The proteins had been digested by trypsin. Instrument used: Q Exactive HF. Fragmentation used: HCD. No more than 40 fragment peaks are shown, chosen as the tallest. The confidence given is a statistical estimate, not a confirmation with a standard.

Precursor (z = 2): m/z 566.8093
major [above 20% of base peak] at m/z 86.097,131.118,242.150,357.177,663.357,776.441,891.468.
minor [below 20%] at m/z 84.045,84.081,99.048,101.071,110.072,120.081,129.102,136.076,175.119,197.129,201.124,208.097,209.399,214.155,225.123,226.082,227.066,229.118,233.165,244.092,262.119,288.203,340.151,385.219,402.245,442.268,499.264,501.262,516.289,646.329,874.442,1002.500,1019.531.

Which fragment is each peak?
175.12 y1 | 288.20 y2 | 402.25 y3 | 516.29 y4 | 663.36 y5 | 776.44 y6 | 891.47 y7 | 1019.53 y8 | 242.15 b2 | 357.18 b3 | 385.22 y3-NH3 | 499.26 y4-NH3 | 646.33 y5-NH3 | 874.44 y7-NH3 | 1002.50 y8-NH3 | 501.26 y8-H2O++ | 225.12 b2-NH3 | 340.15 b3-NH3 | 214.16 a2 | 201.12 int(DI-CO) | 229.12 int(DI) | 244.09 int(QD) | 262.12 int(FN) | 84.05 imm Q-NH3 | 86.10 imm L/I | 101.07 imm Q | 120.08 imm F

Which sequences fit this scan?
LQDIFNNLR (confidence 99%)

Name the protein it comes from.
Apolipoprotein B (APOB, A0A452SJS0, Ursus americanus), residues 4155 to 4163 (shared; other genes: 1).